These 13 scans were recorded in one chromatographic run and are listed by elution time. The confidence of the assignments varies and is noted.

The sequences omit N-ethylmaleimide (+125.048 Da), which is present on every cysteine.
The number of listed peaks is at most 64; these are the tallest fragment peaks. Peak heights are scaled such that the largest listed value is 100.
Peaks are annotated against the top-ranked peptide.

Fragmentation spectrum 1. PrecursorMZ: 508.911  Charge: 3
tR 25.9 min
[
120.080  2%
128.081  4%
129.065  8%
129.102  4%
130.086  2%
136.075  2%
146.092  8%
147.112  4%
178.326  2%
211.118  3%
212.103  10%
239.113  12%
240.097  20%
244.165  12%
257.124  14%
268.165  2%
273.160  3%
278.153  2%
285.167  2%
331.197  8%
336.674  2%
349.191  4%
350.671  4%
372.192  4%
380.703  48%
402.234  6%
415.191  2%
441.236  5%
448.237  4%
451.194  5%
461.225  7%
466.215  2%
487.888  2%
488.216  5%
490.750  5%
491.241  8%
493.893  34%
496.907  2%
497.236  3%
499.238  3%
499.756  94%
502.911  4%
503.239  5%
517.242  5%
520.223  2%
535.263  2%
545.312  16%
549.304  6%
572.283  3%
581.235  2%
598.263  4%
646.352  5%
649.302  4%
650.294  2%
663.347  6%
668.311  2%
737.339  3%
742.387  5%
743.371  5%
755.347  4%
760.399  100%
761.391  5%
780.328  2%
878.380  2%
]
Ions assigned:
* 129.10 = y1-H2O
* 130.09 = y1-NH3
* 136.08 = imm Y
* 147.11 = y1
* 273.16 = y5^2+
* 278.15 = y2
* 285.17 = b2
* 349.19 = y3
* 372.19 = y7-H2O^2+
* 448.24 = b3
* 502.91 = parent-NH3^3+
* 517.24 = b4-H2O
* 535.26 = b4
* 545.31 = y5
* 646.35 = y6
* 649.30 = b5
* 743.37 = y7-H2O
* 761.39 = y7
* 878.38 = b7
Leading candidate: RQYSNNDTPVAMK with an M+1 precursor, 0.75 or RQYSNN(+0.98)DTPVAMK, 0.10
Either deamidation, or the instrument picked a heavier isotope.

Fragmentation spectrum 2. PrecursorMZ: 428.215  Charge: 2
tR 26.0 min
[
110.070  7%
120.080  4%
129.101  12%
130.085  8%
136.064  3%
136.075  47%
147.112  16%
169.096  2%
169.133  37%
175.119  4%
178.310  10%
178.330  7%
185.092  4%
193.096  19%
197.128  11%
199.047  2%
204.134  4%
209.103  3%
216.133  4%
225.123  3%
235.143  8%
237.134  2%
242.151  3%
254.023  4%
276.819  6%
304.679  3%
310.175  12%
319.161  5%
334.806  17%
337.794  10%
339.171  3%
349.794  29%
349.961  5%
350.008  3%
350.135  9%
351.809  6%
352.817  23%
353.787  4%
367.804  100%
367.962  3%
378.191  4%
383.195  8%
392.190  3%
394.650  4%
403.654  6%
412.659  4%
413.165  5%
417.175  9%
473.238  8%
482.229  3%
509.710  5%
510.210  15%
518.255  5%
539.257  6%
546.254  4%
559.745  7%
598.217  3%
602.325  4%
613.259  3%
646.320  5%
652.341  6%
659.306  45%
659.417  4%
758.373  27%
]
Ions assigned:
* 129.10 = y1-H2O
* 130.09 = y1-NH3
* 136.08 = imm Y
* 147.11 = y1
* 169.13 = a2
* 197.13 = b2
* 310.18 = y2
* 350.14 = int(ADY)
* 383.20 = b4
* 473.24 = y3
* 546.25 = b5
* 659.31 = y5
* 758.37 = y6
Leading candidate: PVADYYK, 0.95

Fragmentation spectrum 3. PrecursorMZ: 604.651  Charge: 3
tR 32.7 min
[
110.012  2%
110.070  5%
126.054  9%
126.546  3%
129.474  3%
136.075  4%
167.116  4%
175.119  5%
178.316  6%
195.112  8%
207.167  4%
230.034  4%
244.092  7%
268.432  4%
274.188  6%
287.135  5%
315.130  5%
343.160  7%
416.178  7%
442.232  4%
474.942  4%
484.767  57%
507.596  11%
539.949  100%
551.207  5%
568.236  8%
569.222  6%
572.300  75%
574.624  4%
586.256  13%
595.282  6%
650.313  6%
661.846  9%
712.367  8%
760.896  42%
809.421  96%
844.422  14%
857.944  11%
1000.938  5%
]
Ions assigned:
* 167.12 = a2
* 175.12 = y1
* 195.11 = b2
* 244.09 = int(GEG)
* 484.77 = y9^2+
* 507.60 = y15^3+
* 539.95 = y16^3+
* 572.30 = y17^3+
* 661.85 = y13^2+
* 712.37 = y14^2+
* 760.90 = y15^2+
* 809.42 = y16^2+
* 844.42 = b9
* 857.94 = y17^2+
Leading candidate: PPPPTGPAEPRPGEGISR, 0.90

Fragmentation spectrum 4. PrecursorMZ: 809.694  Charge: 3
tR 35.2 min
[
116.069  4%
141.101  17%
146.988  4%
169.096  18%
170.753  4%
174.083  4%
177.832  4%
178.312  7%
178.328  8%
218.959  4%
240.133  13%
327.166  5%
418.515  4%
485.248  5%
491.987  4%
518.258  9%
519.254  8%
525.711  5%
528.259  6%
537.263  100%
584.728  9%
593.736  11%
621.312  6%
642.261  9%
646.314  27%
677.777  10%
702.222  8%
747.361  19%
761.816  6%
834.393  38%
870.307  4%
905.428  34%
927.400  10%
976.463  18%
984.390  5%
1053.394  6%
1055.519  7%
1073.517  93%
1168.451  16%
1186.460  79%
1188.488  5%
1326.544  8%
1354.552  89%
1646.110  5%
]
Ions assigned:
* 141.10 = int(PA-CO)
* 169.10 = int(PA)
* 240.13 = int(APA)
* 327.17 = int(PAAS)
* 485.25 = b4
* 518.26 = y6
* 528.26 = y13-H2O^2+
* 537.26 = y13^2+
* 584.73 = b11-H2O^2+
* 593.74 = b11^2+
* 621.31 = y15^2+
* 642.26 = b12^2+
* 646.31 = y8
* 677.78 = b13^2+
* 747.36 = y9
* 761.82 = b15^2+
* 834.39 = y10
* 905.43 = y11
* 976.46 = y12
* 984.39 = b9
* 1055.52 = y13-H2O
* 1073.52 = y13
* 1168.45 = b11-H2O
* 1186.46 = b11
* 1354.55 = b13
Leading candidate: LFSHPDDDGSDPAPAASTGAGGGAEK, 0.90

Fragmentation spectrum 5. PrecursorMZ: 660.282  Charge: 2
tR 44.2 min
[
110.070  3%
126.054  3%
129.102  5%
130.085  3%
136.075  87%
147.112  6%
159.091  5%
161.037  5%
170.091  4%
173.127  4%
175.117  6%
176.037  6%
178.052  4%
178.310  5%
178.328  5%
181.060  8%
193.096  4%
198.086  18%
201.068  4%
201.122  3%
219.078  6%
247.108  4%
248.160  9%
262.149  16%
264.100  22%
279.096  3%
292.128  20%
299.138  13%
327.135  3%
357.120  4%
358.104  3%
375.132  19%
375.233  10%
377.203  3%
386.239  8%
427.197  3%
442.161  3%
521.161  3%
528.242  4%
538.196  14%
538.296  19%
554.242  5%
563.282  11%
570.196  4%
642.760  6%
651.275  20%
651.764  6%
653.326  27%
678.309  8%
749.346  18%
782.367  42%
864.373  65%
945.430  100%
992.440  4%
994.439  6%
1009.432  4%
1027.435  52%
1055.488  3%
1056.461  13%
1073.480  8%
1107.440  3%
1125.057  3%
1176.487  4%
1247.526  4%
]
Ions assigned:
* 129.10 = y1-H2O
* 130.09 = y1-NH3
* 136.08 = imm Y
* 147.11 = y1
* 159.09 = imm W
* 248.16 = y2
* 292.13 = b3
* 377.20 = y3
* 442.16 = int(YYD)
* 563.28 = y4
* 651.28 = parent-NH3^2+
* 678.31 = y5
* 749.35 = y6
* 864.37 = y7
* 1009.43 = y8-H2O
* 1027.44 = y8
* 1247.53 = y10
Leading candidate: AGYYDADWETK with an M+1 precursor, 0.99

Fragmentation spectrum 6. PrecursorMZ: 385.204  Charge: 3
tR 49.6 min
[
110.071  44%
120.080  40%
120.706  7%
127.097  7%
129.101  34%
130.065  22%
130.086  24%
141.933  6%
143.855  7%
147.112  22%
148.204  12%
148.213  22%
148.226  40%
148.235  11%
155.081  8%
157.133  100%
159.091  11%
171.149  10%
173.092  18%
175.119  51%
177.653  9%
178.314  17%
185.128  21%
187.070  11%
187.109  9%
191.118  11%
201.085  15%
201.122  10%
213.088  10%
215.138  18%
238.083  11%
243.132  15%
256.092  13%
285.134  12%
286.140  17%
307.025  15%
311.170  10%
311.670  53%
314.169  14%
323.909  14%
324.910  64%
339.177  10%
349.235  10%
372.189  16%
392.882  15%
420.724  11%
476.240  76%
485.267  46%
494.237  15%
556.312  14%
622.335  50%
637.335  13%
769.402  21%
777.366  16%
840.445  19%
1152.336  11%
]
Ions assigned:
* 110.07 = imm H
* 120.08 = imm F
* 129.10 = y1-H2O
* 130.09 = y1-NH3
* 147.11 = y1
* 157.13 = a2
* 185.13 = b2
* 201.12 = y2-NH3
* 285.13 = int(FH)
* 311.67 = y6^2+
* 314.17 = b3
* 372.19 = y4
* 420.72 = y8^2+
* 476.24 = y9-H2O^2+
* 485.27 = y5
* 622.34 = y6
* 769.40 = y7
* 840.45 = y8
Leading candidate: ALEAFHLD(-18.01)GAK, 0.85

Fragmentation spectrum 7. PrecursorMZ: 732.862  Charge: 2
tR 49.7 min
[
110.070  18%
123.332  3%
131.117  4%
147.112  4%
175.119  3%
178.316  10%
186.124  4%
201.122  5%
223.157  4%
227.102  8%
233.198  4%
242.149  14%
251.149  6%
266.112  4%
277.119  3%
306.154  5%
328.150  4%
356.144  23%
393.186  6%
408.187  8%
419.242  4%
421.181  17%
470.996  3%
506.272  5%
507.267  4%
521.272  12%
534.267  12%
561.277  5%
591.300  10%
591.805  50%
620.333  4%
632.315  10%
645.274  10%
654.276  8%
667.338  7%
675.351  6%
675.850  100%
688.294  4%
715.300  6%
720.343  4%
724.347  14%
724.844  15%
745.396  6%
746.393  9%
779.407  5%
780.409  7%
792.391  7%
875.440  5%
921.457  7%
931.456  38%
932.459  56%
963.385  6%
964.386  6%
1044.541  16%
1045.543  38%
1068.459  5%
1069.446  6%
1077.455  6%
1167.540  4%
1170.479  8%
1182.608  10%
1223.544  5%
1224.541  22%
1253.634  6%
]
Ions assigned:
* 110.07 = imm H
* 175.12 = y1
* 266.11 = b3-H2O
* 306.15 = int(PAH)
* 393.19 = a4
* 419.24 = int(PAHL)
* 421.18 = b4
* 506.27 = a5
* 534.27 = b5
* 561.28 = y5
* 591.30 = b6
* 632.32 = y6
* 675.35 = y13^2+
* 720.34 = b7
* 724.35 = parent-NH3^2+
* 724.84 = parent-NH3^2+ iso1
* 745.40 = y7
* 931.46 = y9
* 1044.54 = y10
Leading candidate: DPAHLGEIANANSR, 0.99

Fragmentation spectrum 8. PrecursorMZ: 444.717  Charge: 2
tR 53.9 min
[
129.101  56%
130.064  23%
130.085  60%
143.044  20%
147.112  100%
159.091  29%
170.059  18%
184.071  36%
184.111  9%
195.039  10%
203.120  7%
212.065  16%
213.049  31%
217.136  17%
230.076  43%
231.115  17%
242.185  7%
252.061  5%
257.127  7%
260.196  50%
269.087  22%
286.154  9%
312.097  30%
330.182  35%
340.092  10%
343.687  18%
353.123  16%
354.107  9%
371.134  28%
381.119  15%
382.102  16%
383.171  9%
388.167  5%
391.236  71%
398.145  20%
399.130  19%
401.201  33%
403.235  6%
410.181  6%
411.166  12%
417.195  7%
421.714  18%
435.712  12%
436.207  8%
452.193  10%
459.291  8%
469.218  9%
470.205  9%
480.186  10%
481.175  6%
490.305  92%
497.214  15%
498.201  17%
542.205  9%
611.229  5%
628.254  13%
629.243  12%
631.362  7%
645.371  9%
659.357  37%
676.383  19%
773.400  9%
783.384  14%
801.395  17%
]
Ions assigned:
* 129.10 = y1-H2O
* 130.09 = y1-NH3
* 147.11 = y1
* 159.09 = imm W
* 195.04 = b2-H2O
* 203.12 = int(VM-CO)
* 213.05 = b2
* 231.12 = int(VM)
* 242.19 = y2-H2O
* 260.20 = y2
* 286.15 = int(WV)
* 330.18 = y5-NH3^2+
* 371.13 = a3
* 381.12 = b3-H2O
* 382.10 = b3-NH3
* 391.24 = y3
* 399.13 = b3
* 417.20 = int(WVM)
* 435.71 = parent-H2O^2+
* 436.21 = parent-NH3^2+
* 470.21 = a4
* 480.19 = b4-H2O
* 481.18 = b4-NH3
* 490.31 = y4
* 498.20 = b4
* 611.23 = b5-H2O
* 629.24 = b5
* 659.36 = y5-NH3
* 676.38 = y5
* 773.40 = y6-H2O
Leading candidate: N(-17.03)DWVMIK, 0.70

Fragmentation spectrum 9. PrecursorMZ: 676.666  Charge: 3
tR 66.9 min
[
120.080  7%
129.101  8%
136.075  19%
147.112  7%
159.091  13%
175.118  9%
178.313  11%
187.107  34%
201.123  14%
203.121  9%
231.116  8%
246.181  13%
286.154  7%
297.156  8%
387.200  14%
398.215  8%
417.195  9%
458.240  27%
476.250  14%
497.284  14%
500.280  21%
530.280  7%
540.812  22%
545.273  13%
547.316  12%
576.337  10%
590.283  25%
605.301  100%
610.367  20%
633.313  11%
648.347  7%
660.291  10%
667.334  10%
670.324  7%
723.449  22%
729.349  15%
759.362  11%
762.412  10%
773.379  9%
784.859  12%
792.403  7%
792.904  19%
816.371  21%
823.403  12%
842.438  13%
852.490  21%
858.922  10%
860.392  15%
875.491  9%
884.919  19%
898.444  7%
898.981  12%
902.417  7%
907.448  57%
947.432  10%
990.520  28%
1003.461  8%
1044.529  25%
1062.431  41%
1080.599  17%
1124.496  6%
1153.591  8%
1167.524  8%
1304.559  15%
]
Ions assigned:
* 129.10 = y1-H2O
* 147.11 = y1
* 201.12 = b3^2+
* 398.22 = y3
* 497.28 = y4
* 530.28 = b4
* 540.81 = y9^2+
* 610.37 = y5
* 670.32 = parent-H2O^3+
* 723.45 = y6
* 816.37 = b7
* 852.49 = y7
* 1062.43 = b9
* 1080.60 = y9
* 1304.56 = b11
Leading candidate: RIMENDGMDLEIIVNHK with an M+1 precursor, 0.90

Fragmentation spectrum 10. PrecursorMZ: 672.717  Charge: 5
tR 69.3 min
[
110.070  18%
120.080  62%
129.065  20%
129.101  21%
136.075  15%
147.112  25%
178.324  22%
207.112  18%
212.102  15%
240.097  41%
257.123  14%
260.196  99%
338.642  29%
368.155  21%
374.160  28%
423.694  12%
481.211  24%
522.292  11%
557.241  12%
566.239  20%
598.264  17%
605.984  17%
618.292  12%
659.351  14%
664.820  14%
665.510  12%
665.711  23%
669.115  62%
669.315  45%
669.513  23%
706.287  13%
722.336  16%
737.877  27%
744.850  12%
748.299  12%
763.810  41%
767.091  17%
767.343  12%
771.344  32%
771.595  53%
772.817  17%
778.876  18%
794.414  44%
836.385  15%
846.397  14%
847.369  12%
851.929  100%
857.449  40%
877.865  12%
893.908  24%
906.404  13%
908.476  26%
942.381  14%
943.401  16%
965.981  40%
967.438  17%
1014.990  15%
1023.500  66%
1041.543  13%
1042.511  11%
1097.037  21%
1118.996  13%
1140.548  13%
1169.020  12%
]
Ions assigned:
* 110.07 = imm H
* 120.08 = imm F
* 129.10 = y1-H2O
* 136.08 = imm Y
* 147.11 = y1
* 240.10 = b2-NH3
* 257.12 = b2
* 260.20 = y2
* 338.64 = b6-H2O^2+
* 368.16 = b3-NH3
* 374.16 = b7-H2O^2+
* 423.69 = b8-H2O^2+
* 481.21 = b9-H2O^2+
* 522.29 = y4
* 557.24 = b5
* 598.26 = int(PTHFD)
* 605.98 = y15^3+
* 659.35 = y5
* 669.12 = parent-H2O^5+
* 669.32 = parent-NH3^5+
* 669.51 = parent-NH3^5+ iso1
* 706.29 = b13-H2O^2+
* 737.88 = y12^2+
* 748.30 = b7-NH3
* 763.81 = b14-H2O^2+
* 772.82 = b14^2+
* 794.41 = y13^2+
* 846.40 = b8-H2O
* 847.37 = b8-NH3
* 851.93 = y14^2+
* 857.45 = y7
* 877.87 = b16-H2O^2+
* 908.48 = y15^2+
* 943.40 = b17^2+
* 965.98 = y16^2+
* 1014.99 = y17-NH3^2+
* 1023.50 = y17^2+
* 1041.54 = y9
* 1097.04 = y18^2+
* 1140.55 = y19^2+
Leading candidate: QQQN(+0.98)GHAVDTSFDDLDLNRYPSPTHFDIK, 0.90 or QQQ(+0.98)NGHAVDTSFDDLDLNRYPSPTHFDIK, 0.05
The peaks do not settle the modification site.

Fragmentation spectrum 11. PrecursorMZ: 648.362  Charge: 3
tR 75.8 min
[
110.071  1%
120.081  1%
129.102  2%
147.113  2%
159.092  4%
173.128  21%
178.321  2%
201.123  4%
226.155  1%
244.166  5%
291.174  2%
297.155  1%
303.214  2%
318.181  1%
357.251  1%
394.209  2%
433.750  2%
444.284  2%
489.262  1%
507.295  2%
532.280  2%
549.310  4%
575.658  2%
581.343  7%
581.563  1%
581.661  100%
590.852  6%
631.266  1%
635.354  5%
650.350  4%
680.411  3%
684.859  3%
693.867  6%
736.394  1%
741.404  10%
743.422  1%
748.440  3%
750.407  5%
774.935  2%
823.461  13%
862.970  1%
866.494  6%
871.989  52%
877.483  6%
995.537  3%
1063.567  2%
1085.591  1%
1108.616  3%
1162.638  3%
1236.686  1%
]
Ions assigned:
* 110.07 = imm H
* 129.10 = y1-H2O
* 147.11 = y1
* 159.09 = imm W
* 173.13 = a2
* 201.12 = b2
* 226.16 = y2-H2O
* 244.17 = y2
* 291.17 = y5^2+
* 297.16 = int(PAQ)
* 357.25 = y3
* 394.21 = int(PPAQ)
* 433.75 = y7^2+
* 444.28 = y4
* 489.26 = y8-H2O^2+
* 507.30 = int(PPAQI)
* 549.31 = y14^3+
* 581.34 = y5
* 581.66 = y15^3+
* 635.35 = int(PPAQIQ)
* 680.41 = y6
* 741.40 = b13-H2O^2+
* 750.41 = b13^2+
* 774.94 = y13^2+
* 823.46 = y14^2+
* 862.97 = y15-H2O^2+
* 866.49 = y7
* 871.99 = y15^2+
* 995.54 = y8
* 1108.62 = y9
* 1236.69 = y10
Leading candidate: SLPPAQIQLEWVHSLPK, 0.99

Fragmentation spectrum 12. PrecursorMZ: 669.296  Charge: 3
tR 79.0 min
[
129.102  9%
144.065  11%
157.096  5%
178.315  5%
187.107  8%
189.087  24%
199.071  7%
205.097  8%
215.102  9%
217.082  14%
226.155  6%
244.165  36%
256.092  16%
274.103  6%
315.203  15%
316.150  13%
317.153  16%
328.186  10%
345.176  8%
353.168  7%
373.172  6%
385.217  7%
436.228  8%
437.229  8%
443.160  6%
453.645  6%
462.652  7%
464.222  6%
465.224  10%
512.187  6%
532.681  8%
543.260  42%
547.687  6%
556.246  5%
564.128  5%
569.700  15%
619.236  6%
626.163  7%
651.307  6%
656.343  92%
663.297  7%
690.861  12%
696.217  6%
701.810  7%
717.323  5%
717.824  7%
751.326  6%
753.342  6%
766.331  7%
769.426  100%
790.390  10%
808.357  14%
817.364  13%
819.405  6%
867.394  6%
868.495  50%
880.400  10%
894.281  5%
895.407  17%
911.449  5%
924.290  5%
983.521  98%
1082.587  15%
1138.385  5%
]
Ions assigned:
* 129.10 = y1-H2O
* 157.10 = int(GV)
* 187.11 = int(VD-CO)
* 189.09 = a2
* 199.07 = b2-H2O
* 215.10 = int(VD)
* 217.08 = b2
* 226.16 = y2-H2O
* 244.17 = y2
* 256.09 = b3-H2O
* 274.10 = b3
* 315.20 = y3
* 328.19 = int(DVI)
* 345.18 = a4
* 373.17 = b4
* 385.22 = y6^2+
* 543.26 = y4
* 626.16 = b6
* 656.34 = y5
* 663.30 = parent-H2O^3+
* 690.86 = y12^2+
* 769.43 = y6
* 808.36 = y14-H2O^2+
* 817.36 = y14^2+
* 868.50 = y7
* 895.41 = y16^2+
* 924.29 = b9
* 983.52 = y8
* 1082.59 = y9
* 1138.39 = b11
Leading candidate: DTGVEAPSNVDVILCAPK + an iron(III) ion in place of three protons (+52.911 Da) (site open), 0.90

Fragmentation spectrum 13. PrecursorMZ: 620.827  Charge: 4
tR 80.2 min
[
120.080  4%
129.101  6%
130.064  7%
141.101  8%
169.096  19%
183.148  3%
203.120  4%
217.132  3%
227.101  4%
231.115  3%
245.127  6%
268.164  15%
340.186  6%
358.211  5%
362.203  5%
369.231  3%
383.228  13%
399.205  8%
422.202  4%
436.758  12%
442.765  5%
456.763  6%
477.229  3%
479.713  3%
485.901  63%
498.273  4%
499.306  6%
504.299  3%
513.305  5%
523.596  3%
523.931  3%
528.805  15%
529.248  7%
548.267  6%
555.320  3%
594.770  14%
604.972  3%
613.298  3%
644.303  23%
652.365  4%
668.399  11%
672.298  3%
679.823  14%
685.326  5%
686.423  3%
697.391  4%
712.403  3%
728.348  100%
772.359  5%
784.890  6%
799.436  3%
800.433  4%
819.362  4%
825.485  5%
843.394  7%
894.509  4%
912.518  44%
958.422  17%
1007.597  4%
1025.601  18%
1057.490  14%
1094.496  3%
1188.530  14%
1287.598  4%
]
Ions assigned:
* 120.08 = imm F
* 129.10 = y1-H2O
* 141.10 = int(PA-CO)
* 169.10 = int(PA)
* 203.12 = int(VM-CO)
* 217.13 = int(PF-CO)
* 227.10 = int(PE)
* 231.12 = int(VM)
* 245.13 = int(PF)
* 268.16 = int(PAV)
* 340.19 = int(PEL)
* 358.21 = int(LPF)
* 362.20 = y3
* 383.23 = b7^2+
* 399.21 = int(PAVM)
* 422.20 = y8^2+
* 456.76 = b8^2+
* 477.23 = y4
* 479.71 = y9^2+
* 485.90 = y14^3+
* 498.27 = int(PAVMV)
* 504.30 = b9-H2O^2+
* 513.31 = b9^2+
* 523.60 = y15^3+
* 523.93 = y15^3+ iso1
* 529.25 = y10^2+
* 548.27 = y5
* 594.77 = y11^2+
* 604.97 = y17^3+
* 613.30 = int(PAVMVD)
* 644.30 = y12^2+
* 668.40 = b6
* 679.82 = y13^2+
* 685.33 = y6
* 697.39 = int(PELPFL)
* 712.40 = b13^2+
* 728.35 = y14^2+
* 772.36 = y7
* 784.89 = y15^2+
* 843.39 = y8
* 894.51 = b8-H2O
* 912.52 = b8
* 958.42 = y9
* 1007.60 = b9-H2O
* 1025.60 = b9
* 1057.49 = y10
* 1188.53 = y11
* 1287.60 = y12
Leading candidate: ISKPELPFLPAVMVDASHAN(+0.98)SQK, 0.95

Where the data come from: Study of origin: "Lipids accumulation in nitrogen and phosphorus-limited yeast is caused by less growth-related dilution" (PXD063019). Species listed for the study: Yarrowia lipolytica and Rhodotorula toruloides. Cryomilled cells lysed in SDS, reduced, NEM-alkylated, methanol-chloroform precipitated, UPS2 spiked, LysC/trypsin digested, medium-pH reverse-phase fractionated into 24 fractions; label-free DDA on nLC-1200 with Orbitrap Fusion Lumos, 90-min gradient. Sample details: strain: IFO0880; material: cells; method: label-free data-dependent acquisition, Orbitrap Fusion Lumos. Proteins were cut into peptides with trypsin. Tandem mass spectra were obtained by HCD.